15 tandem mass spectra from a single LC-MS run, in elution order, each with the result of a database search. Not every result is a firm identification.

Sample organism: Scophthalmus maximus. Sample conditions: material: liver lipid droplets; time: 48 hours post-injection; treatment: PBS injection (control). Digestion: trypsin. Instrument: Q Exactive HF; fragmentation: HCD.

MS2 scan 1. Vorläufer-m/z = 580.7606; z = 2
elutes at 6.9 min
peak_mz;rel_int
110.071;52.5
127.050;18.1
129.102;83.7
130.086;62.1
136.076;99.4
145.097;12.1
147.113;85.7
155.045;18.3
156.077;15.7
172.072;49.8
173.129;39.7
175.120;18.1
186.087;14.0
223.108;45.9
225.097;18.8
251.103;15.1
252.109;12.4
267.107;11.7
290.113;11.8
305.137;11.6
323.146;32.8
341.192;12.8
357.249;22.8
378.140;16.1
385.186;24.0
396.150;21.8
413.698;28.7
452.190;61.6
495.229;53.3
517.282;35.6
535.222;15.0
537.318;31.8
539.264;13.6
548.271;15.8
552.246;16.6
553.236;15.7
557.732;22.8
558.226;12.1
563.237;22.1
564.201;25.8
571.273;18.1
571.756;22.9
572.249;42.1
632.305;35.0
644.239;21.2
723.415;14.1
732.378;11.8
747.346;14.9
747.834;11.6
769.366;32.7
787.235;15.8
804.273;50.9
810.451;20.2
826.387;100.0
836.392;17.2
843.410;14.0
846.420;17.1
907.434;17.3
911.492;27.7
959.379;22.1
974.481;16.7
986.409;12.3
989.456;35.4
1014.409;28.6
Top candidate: GNYGHDC[+57.0215]PLK
Conf.: 99%
Formula: C49H73N15O16S
Error: -1.2 ppm
Order not fixed by the main ion series: P8-L9
Identified fragments: 110.07 is imm H, 129.10 is y1-H2O, 130.09 is y1-NH3, 136.08 is imm Y, 147.11 is y1, 155.05 is b2-NH3, 172.07 is b2, 357.25 is y3, 385.19 is y6^2, 413.70 is y7^2, 495.23 is y8^2, 517.28 is y4, 552.25 is y9^2, 571.76 is precursor-H2O^2, 572.25 is precursor-NH3^2, 632.31 is y5, 644.24 is b6, 769.37 is y6, 804.27 is b7, 826.39 is y7, 986.41 is a9, 989.46 is y8, 1014.41 is b9

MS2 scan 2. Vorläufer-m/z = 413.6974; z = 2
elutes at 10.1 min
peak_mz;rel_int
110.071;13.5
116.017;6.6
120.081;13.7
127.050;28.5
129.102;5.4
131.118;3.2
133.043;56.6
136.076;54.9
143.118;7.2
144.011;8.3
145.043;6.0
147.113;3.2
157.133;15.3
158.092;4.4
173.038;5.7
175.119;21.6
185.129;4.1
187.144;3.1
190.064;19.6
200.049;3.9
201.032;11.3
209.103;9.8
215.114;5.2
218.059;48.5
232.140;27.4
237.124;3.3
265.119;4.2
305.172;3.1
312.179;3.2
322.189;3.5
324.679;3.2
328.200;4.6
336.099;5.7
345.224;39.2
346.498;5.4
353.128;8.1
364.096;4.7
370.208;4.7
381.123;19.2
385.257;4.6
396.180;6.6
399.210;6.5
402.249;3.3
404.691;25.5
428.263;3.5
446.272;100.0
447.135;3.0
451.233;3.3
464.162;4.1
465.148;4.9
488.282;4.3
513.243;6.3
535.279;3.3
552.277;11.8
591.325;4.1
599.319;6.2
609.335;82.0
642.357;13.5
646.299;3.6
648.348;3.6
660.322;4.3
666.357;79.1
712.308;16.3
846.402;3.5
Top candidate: C[+57.0215]GYTLGR
Conf.: 99%
Formula: C34H55N11O11S
Error: -0.1 ppm
Order not fixed by the main ion series: none
Identified fragments: 133.04 is a1, 136.08 is imm Y, 158.09 is y1-NH3, 175.12 is y1, 190.06 is a2, 200.05 is b2-H2O, 215.11 is y2-NH3, 218.06 is b2, 232.14 is y2, 237.12 is YT-CO internal, 265.12 is YT internal, 305.17 is y5^2, 324.68 is y6-H2O^2, 328.20 is y3-NH3, 345.22 is y3, 353.13 is a3, 381.12 is b3, 404.69 is precursor-H2O^2, 428.26 is y4-H2O, 446.27 is y4, 464.16 is b4-H2O, 591.33 is y5-H2O, 609.34 is y5, 648.35 is y6-H2O, 666.36 is y6

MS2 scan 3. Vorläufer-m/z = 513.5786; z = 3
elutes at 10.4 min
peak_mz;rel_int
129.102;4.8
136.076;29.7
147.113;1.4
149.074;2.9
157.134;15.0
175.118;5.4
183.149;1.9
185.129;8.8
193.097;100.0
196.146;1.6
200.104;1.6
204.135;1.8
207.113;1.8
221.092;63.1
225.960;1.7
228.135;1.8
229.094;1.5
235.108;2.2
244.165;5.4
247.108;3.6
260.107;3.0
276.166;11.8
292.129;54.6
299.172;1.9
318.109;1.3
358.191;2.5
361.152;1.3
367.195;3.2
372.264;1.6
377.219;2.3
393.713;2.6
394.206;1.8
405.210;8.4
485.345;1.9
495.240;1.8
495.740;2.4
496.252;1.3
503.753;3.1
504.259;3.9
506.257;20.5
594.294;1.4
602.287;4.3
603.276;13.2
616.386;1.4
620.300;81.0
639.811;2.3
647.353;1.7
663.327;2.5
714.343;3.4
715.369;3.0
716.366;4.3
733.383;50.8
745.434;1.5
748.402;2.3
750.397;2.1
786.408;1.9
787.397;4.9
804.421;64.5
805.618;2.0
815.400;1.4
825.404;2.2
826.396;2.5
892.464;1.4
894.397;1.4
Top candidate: MQNNSAM[+15.9949]EMLKPK selected as M+1
Conf.: 90%
Formula: C62H108N18O21S3
Order not fixed by the main ion series: M1-Q2, N3-A6
Identified fragments: 129.10 is y1-H2O, 147.11 is y1, 244.17 is y2, 260.11 is b2, 372.26 is y3, 485.35 is y4, 616.39 is y5, 639.81 is y11^2, 745.43 is y6, 892.46 is y7

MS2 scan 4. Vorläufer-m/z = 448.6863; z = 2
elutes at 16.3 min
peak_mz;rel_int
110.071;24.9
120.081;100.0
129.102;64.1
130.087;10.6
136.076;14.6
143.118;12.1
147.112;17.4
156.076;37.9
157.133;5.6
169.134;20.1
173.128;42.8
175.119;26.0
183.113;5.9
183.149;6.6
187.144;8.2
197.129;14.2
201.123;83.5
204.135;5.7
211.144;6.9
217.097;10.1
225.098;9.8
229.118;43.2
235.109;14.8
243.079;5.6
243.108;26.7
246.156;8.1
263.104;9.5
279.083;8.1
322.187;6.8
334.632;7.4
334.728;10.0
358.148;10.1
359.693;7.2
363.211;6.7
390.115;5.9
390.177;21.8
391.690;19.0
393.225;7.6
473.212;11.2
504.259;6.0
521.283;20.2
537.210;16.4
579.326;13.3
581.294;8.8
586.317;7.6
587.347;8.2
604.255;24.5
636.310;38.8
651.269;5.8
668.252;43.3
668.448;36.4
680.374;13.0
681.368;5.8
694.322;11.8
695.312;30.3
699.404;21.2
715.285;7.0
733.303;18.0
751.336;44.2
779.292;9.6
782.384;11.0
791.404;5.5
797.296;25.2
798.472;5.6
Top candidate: VEMM[+15.9949]FSH
Conf.: 98%
Formula: C38H57N9O12S2
Error: +1.4 ppm
Order not fixed by the main ion series: none
Identified fragments: 110.07 is imm H, 120.08 is imm F, 156.08 is y1, 201.12 is a2, 225.10 is y2-H2O, 229.12 is b2, 243.11 is y2, 334.63 is y5^2, 390.18 is y3, 473.21 is y4-CH4SO, 537.21 is y4, 604.26 is y5-CH4SO, 668.25 is y5, 779.29 is y6-H2O, 797.30 is y6

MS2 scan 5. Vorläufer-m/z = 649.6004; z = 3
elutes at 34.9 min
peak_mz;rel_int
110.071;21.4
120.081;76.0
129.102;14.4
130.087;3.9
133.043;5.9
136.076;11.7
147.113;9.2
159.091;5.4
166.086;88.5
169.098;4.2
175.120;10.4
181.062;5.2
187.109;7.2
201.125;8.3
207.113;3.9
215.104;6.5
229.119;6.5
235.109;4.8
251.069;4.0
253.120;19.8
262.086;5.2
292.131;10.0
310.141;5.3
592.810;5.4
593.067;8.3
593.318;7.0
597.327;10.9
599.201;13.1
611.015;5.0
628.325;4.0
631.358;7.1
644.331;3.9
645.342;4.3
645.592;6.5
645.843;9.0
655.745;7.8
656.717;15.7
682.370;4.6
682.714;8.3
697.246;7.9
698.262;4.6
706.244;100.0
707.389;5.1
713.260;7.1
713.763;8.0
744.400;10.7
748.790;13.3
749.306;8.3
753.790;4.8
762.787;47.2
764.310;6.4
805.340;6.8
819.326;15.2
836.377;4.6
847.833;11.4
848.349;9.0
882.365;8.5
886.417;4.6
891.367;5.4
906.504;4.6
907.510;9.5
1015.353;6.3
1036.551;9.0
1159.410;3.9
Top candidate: VDC[+57.0215]SDHDADGSHDLIGSF
Conf.: 90%
Formula: C79H115N23O33S
Error: +2.3 ppm
Order not fixed by the main ion series: V1-D2, C3-D9, G10-S11, H12-D13
Identified fragments: 110.07 is imm H, 120.08 is imm F, 133.04 is imm C(cam), 166.09 is y1, 187.11 is a2, 201.13 is DL-CO internal, 215.10 is b2, 229.12 is DL internal, 235.11 is y2-H2O, 253.12 is y2, 292.13 is y3-H2O, 310.14 is y3, 697.25 is b13-H2O^2, 706.24 is b13^2, 753.79 is b14-H2O^2, 762.79 is b14^2, 819.33 is b15^2, 847.83 is b16^2, 882.37 is b17-H2O^2, 891.37 is b17^2, 1015.35 is b9, 1159.41 is b11

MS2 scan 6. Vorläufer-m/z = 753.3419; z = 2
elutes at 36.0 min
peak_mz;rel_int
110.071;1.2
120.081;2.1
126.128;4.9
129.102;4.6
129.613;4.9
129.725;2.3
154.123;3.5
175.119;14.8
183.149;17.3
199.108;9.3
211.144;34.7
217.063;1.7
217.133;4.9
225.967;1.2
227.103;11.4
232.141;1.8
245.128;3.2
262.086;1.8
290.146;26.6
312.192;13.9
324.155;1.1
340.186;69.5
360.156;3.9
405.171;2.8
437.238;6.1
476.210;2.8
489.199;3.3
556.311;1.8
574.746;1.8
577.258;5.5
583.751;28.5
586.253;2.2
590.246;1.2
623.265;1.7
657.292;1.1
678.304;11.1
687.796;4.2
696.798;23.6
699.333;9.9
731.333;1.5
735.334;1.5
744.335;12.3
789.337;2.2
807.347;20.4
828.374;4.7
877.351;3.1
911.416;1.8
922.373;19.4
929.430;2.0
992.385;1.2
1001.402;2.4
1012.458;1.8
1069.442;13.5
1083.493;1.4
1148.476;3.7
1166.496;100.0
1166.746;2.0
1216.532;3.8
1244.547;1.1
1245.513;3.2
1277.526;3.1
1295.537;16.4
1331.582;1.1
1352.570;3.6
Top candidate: LPEQYDFGMYSR
Conf.: 45%
Alternative assignments: none of these (55%)
Identified fragments: 120.08 is imm F, 175.12 is y1, 183.15 is a2, 199.11 is PE-CO internal, 211.14 is b2, 227.10 is PE internal, 312.19 is a3, 340.19 is b3, 574.75 is y9-H2O^2, 583.75 is y9^2, 687.80 is y11-H2O^2, 696.80 is y11^2, 744.34 is precursor-H2O^2, 1148.48 is y9-H2O, 1166.50 is y9, 1277.53 is y10-H2O, 1295.54 is y10

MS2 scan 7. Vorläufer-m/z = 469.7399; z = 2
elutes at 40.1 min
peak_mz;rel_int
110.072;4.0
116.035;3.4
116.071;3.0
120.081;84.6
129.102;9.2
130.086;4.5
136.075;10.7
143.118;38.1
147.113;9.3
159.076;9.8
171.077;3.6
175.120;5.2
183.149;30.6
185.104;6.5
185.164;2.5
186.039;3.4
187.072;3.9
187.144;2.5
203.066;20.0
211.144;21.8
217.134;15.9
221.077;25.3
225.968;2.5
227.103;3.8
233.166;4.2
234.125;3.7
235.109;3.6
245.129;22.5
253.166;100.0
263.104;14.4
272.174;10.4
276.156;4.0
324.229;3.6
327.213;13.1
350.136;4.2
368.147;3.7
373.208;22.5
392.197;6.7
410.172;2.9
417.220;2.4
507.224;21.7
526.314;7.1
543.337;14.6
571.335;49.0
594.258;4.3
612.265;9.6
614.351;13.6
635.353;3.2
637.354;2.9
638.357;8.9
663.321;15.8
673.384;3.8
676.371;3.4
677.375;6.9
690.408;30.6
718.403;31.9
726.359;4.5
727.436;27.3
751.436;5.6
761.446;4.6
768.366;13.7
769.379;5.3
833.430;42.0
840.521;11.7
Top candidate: [+57.0215]-IRPFFDS
Conf.: 85%
Alternative assignments: none of these (15%)
Formula: C44H63N11O12
Error: -0.6 ppm
Order not fixed by the main ion series: P3-F4
Identified fragments: 120.08 is imm F, 143.12 is a1, 203.07 is y2-H2O, 221.08 is y2, 327.21 is b2, 350.14 is y3-H2O, 368.15 is y3, 392.20 is PFF internal, 410.17 is FFD internal, 417.22 is b6^2, 507.22 is PFFD internal, 543.34 is a4, 571.34 is b4, 594.26 is y5-H2O, 612.27 is y5, 690.41 is a5, 718.40 is b5, 768.37 is y6, 833.43 is b6

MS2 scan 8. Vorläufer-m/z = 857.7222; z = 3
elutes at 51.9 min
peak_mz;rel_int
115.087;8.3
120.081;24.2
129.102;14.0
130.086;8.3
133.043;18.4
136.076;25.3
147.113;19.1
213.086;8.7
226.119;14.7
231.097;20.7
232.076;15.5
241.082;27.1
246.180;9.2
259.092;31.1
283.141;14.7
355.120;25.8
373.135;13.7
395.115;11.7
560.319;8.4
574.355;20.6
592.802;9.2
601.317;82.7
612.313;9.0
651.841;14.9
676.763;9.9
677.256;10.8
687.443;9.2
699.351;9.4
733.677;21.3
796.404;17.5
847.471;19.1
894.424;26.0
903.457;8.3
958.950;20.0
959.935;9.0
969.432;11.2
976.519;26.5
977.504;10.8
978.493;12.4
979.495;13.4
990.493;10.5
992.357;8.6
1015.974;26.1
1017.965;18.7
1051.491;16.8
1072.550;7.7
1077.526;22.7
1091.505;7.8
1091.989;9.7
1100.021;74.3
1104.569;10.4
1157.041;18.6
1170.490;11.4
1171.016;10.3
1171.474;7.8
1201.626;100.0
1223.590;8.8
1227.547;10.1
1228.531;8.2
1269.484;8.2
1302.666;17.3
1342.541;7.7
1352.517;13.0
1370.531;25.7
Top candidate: EENPANEGFC[+57.0215]VTPQEC[+57.0215]LGTGLVK plus a sodium ion in place of a proton (+21.982 Da), site not determined
Conf.: 90%
Identified fragments: 120.08 is imm F, 129.10 is y1-H2O, 130.09 is y1-NH3, 133.04 is imm C(cam), 147.11 is y1, 226.12 is PQ internal, 231.10 is a2, 241.08 is b2-H2O, 246.18 is y2, 259.09 is b2, 283.14 is NPA internal, 355.12 is b3-H2O, 373.14 is b3, 574.36 is y6, 592.80 is y11-NH3^2, 601.32 is y11^2, 651.84 is y12^2, 687.44 is y7, 733.68 is y20^3, 847.47 is y8, 958.95 is y17^2, 976.52 is y9, 1015.97 is y18^2, 1051.49 is y19^2, 1091.51 is y20-NH3^2, 1100.02 is y20^2, 1104.57 is y10, 1157.04 is y21^2, 1201.63 is y11, 1269.48 is b11, 1302.67 is y12, 1342.54 is a12, 1352.52 is b12-H2O, 1370.53 is b12

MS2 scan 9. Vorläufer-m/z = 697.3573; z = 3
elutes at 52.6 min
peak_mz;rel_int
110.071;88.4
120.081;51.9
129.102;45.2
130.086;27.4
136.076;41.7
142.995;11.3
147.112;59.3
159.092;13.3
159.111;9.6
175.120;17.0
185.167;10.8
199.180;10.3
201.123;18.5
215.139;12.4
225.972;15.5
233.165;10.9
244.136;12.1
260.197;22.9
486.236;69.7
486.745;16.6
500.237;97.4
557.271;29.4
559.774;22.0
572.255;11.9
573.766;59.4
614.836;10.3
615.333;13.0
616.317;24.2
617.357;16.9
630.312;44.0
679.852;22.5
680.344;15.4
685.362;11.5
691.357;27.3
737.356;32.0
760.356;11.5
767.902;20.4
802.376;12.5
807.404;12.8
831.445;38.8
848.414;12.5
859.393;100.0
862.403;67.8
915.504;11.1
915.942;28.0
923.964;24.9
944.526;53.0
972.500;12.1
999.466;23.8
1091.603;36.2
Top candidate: SRPTDFTGHFLVDEDILK
Conf.: 99%
Formula: C94H144N24O30
Error: +1.0 ppm
Order not fixed by the main ion series: S1-R2, P3-D5, F6-G8, E14-D15
Identified fragments: 110.07 is imm H, 120.08 is imm F, 129.10 is y1-H2O, 130.09 is y1-NH3, 147.11 is y1, 244.14 is b2, 260.20 is y2, 500.24 is b9^2, 557.27 is b5, 573.77 is b10^2, 614.84 is y10^2, 615.33 is y10^2 M+1, 617.36 is y5, 630.31 is b11^2, 679.85 is b12^2, 685.36 is y12-NH3^2, 691.36 is precursor-H2O^3, 737.36 is b13^2, 831.45 is y7, 859.39 is b15^2, 862.40 is b8, 915.94 is b16^2, 923.96 is y16^2, 944.53 is y8, 999.47 is b9, 1091.60 is y9

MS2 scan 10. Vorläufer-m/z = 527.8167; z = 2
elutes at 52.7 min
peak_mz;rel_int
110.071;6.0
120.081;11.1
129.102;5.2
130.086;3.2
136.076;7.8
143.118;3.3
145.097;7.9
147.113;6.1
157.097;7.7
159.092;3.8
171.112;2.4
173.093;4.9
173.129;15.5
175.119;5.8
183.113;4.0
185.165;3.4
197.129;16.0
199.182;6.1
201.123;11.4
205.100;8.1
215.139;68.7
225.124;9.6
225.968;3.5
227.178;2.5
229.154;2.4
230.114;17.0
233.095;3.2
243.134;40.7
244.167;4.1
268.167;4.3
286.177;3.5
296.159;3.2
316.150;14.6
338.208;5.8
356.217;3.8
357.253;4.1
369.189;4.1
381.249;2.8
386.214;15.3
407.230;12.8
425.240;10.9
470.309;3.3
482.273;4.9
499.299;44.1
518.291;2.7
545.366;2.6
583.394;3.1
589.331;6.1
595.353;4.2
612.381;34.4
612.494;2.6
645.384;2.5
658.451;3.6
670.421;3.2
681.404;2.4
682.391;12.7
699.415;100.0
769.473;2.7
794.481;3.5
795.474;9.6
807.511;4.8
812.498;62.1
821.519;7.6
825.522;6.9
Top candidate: ELLSLLRPN
Conf.: 99%
Formula: C47H83N13O14
Error: +0.6 ppm
Order not fixed by the main ion series: E1-L2, P8-N9
Identified fragments: 173.13 is LS-CO internal, 183.11 is LS-H2O internal, 199.18 is LL-CO internal, 201.12 is LS internal, 215.14 is a2, 225.12 is b2-H2O, 227.18 is LL internal, 230.11 is y2, 243.13 is b2, 338.21 is b3-H2O, 356.22 is b3, 369.19 is y3-NH3, 386.21 is y3, 425.24 is b4-H2O, 470.31 is SLLR internal, 482.27 is y4-NH3, 499.30 is y4, 595.35 is y5-NH3, 612.38 is y5, 681.40 is y6-H2O, 682.39 is y6-NH3, 699.42 is y6, 794.48 is y7-H2O, 795.47 is y7-NH3, 807.51 is b7-H2O, 812.50 is y7, 825.52 is b7

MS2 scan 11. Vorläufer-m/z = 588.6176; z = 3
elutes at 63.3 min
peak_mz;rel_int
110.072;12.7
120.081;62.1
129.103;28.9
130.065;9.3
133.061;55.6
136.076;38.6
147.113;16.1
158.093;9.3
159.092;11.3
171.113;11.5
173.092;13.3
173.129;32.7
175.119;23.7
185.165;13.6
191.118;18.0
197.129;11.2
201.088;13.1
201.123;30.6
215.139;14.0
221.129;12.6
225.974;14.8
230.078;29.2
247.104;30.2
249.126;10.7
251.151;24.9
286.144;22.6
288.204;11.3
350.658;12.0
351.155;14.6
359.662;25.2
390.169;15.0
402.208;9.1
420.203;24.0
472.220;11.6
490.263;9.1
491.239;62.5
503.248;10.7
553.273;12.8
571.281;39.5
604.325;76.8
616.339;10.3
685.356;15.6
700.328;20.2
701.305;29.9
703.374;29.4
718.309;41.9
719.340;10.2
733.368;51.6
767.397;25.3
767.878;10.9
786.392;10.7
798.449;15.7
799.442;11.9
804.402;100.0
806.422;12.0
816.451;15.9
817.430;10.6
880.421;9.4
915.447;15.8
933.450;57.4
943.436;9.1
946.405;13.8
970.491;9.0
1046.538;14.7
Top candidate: QNTINM[+15.9949]LEAELANMR
Conf.: 99%
Formula: C71H122N22O26S2
Error: -1.8 ppm
Order not fixed by the main ion series: Q1-N5, N13-M14
Identified fragments: 158.09 is y1-NH3, 175.12 is y1, 390.17 is M[+15.9949]LE internal, 420.20 is y3, 491.24 is y4, 553.27 is b5-H2O, 571.28 is b5, 604.33 is y5, 718.31 is b6, 733.37 is y6, 786.39 is y7-H2O, 804.40 is y7, 915.45 is y8-H2O, 933.45 is y8, 1046.54 is y9

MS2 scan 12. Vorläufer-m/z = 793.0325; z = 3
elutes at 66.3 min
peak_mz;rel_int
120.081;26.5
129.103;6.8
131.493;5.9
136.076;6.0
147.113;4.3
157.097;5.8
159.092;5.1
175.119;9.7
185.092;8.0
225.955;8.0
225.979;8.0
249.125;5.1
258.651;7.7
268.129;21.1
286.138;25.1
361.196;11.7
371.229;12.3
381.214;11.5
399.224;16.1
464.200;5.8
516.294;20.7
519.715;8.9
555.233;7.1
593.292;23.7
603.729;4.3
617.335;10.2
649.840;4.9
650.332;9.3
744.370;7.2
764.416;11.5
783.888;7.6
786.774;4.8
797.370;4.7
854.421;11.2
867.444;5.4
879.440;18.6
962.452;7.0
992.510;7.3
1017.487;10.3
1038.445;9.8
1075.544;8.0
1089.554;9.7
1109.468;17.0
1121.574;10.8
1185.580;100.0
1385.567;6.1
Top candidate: YH[+57.0215]PDGPEGQAFEIDFTPPFR
Conf.: 15%
Alternative assignments: [+57.0215]-YHPDGPEGQAFEIDFTPPFR (10%); none of these (75%)
Identified fragments (first sequence): 120.08 is imm F, 136.08 is imm Y, 175.12 is y1, 258.65 is y4^2, 516.29 is y4, 519.72 is b9^2, 555.23 is b10^2, 617.34 is y5, 764.42 is y6, 879.44 is y7, 992.51 is y8, 1038.45 is b9, 1109.47 is b10, 1121.57 is y9, 1385.57 is b12

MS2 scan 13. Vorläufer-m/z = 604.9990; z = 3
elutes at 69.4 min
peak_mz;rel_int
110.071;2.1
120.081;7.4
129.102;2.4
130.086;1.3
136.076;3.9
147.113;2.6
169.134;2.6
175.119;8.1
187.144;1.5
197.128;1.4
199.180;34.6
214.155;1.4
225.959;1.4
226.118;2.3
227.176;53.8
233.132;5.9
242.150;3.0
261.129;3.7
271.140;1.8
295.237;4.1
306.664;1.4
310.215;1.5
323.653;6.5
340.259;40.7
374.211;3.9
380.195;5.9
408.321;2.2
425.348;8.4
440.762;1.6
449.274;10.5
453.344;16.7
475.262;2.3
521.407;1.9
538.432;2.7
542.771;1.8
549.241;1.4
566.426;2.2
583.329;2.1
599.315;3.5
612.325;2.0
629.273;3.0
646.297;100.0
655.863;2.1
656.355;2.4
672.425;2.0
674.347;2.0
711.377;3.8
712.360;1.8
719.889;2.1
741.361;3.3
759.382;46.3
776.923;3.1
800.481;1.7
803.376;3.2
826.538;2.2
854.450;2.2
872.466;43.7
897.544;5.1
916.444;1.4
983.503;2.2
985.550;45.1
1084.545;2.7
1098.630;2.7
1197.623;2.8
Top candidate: M[+15.9949]LIQILTELEHSGVGR selected as M+1
Conf.: 90%
Formula: C78H134N22O25S
Order not fixed by the main ion series: M1-L2, S12-G15
Identified fragments: 110.07 is imm H, 175.12 is y1, 197.13 is b2-CH4SO, 233.13 is a2, 261.13 is b2, 306.66 is y6^2, 310.22 is b3-CH4SO, 374.21 is b3, 475.26 is y5, 542.77 is y10^2, 583.33 is precursor-CH4SO^3, 599.32 is y11^2, 612.33 is y6, 655.86 is y12^2, 711.38 is y13-NH3^2, 719.89 is y13^2, 741.36 is y7, 854.45 is y8, 983.50 is y9, 1084.55 is y10, 1197.62 is y11

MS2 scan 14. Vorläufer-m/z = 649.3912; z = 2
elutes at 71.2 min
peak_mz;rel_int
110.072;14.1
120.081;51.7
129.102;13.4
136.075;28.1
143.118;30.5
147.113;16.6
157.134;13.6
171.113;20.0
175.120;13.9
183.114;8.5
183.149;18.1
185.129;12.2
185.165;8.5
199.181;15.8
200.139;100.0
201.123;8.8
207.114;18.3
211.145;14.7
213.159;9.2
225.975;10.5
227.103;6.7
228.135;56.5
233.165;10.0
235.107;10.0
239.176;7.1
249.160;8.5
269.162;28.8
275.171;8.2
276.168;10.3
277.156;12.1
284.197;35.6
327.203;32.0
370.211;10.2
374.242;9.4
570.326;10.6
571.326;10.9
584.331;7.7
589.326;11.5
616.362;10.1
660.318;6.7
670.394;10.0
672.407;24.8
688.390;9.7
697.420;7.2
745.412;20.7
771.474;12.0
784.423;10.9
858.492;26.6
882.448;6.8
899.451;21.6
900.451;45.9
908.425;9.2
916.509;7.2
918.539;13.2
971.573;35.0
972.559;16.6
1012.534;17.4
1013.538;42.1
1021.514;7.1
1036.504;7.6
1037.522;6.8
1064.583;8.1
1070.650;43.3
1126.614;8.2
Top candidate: [+57.0215]-GIVLLEELVQK
Conf.: 55%
Alternative assignments: none of these (45%)
Identified fragments: 129.10 is y1-H2O, 147.11 is y1, 200.14 is a2, 228.14 is b2, 275.17 is y2, 327.20 is b3, 374.24 is y3, 616.36 is y5, 745.41 is y6, 858.49 is y7, 971.57 is y8, 1070.65 is y9

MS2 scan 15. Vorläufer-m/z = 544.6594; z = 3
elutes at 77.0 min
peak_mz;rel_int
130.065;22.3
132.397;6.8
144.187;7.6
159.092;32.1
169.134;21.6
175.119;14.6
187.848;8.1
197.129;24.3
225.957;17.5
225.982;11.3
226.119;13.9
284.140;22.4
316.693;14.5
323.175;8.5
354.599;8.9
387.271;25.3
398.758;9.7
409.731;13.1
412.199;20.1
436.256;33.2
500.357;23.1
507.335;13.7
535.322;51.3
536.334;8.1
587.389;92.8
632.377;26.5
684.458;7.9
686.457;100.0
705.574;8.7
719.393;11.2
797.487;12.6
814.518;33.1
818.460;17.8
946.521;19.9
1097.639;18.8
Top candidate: VPPGALPWQVSLLVR
Conf.: 98%
Formula: C78H126N20O18
Error: +0.3 ppm
Order not fixed by the main ion series: V1-P2, P3-L6, L13-V14
Identified fragments: 159.09 is imm W, 169.13 is a2, 175.12 is y1, 197.13 is b2, 226.12 is PGA internal, 284.14 is PW internal, 387.27 is y3, 398.76 is y7-H2O^2, 412.20 is PWQ internal, 436.26 is PPGAL internal, 500.36 is y4, 535.32 is b6, 587.39 is y5, 632.38 is b7, 686.46 is y6, 797.49 is y7-NH3, 814.52 is y7, 818.46 is b8, 946.52 is b9, 1097.64 is y9